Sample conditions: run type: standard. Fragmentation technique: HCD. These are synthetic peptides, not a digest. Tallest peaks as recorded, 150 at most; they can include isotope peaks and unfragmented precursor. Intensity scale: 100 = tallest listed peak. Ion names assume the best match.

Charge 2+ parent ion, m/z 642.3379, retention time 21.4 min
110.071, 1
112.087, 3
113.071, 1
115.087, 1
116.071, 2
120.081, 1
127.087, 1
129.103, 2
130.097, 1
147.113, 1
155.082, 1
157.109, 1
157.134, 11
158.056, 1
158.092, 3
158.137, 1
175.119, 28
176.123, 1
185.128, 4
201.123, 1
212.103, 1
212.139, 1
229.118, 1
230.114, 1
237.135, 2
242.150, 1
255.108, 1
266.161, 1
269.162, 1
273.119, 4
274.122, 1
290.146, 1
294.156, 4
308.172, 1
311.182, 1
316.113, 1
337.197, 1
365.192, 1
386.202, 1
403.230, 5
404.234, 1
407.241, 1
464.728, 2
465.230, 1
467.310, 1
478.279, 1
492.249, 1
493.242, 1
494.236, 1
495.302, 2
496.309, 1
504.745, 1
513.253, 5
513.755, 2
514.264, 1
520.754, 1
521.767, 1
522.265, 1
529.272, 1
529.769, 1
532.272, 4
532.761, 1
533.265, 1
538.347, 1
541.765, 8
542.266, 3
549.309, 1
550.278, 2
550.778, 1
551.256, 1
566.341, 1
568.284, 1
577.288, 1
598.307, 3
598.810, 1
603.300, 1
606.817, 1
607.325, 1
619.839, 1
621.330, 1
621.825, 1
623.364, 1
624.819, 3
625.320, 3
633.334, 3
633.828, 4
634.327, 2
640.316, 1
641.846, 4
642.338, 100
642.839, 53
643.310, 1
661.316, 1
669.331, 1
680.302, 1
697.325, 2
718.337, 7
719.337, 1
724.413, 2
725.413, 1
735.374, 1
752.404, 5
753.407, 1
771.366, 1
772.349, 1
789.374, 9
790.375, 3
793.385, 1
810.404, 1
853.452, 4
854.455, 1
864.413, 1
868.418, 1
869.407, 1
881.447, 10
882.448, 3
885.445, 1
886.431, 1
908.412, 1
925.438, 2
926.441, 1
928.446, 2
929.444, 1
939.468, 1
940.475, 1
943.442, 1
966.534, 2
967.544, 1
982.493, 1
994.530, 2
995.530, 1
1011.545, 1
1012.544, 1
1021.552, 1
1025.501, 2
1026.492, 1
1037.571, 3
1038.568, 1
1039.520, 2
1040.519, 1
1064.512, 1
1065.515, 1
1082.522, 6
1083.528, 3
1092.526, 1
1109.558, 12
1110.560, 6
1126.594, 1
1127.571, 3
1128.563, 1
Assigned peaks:
R-NH3 immonium 112.087
internal GP-CO 127.087
internal GP 155.082
y1-H2O 157.109
a2 157.134
y1-NH3 158.092
a2 iso1 158.137
y1 175.119
y1 iso1 176.123
b2 185.128
internal LD-CO 201.123
internal LD 229.118
b3 242.150
y2-NH3 273.119
y2-NH3 iso1 274.122
y2 290.146
internal GPR 311.182
internal GEE 316.113
y3-NH3 386.202
y3 403.230
y3 iso1 404.234
y8-NH3(2+) 464.728
y8-NH3(2+) iso1 465.230
a5 467.310
b5-NH3 478.279
b5 495.302
b5 iso1 496.309
y9-NH3(2+) 513.253
y9-NH3(2+) iso1 513.755
y4-H2O 514.264
y9(2+) 521.767
y9(2+) iso1 522.265
y4 532.272
a6 538.347
y10-NH3(2+) 541.765
y10-NH3(2+) iso1 542.266
b6-NH3 549.309
y10(2+) 550.278
y10(2+) iso1 550.778
b6 566.341
y11-NH3(2+) 598.307
y11-NH3(2+) iso1 598.810
y11(2+) 606.817
b7 623.364
precursor-H2O(2+) 633.334
precursor-NH3(2+) 633.828
precursor-NH3(2+) iso1 634.327
precursor(2+) 642.338
precursor(2+) iso1 642.839
y5 661.316
y6 718.337
y6 iso1 719.337
a8 724.413
a8 iso1 725.413
b8-NH3 735.374
b8 752.404
b8 iso1 753.407
y7-H2O 771.366
y7-NH3 772.349
y7 789.374
y7 iso1 790.375
a9 853.452
a9 iso1 854.455
b9-NH3 864.413
b9 881.447
b9 iso1 882.448
y8-NH3 928.446
y8-NH3 iso1 929.444
a10 966.534
a10 iso1 967.544
b10 994.530
b10 iso1 995.530
y9-NH3 1025.501
y10-NH3 1082.522
y10-NH3 iso1 1083.528
b11-NH3 1092.526
b11 1109.558
b11 iso1 1110.560
Plausible peptides:
1. ALGPRAGEELDR, probability 0.99
Mods: none
Elemental formula: C53H90N18O19
Calculated mass: 1282.6630 Da
Matched intensity: 84%
Cleavages seen: 10 of 11
Precursor neutral mass: 1282.661 Da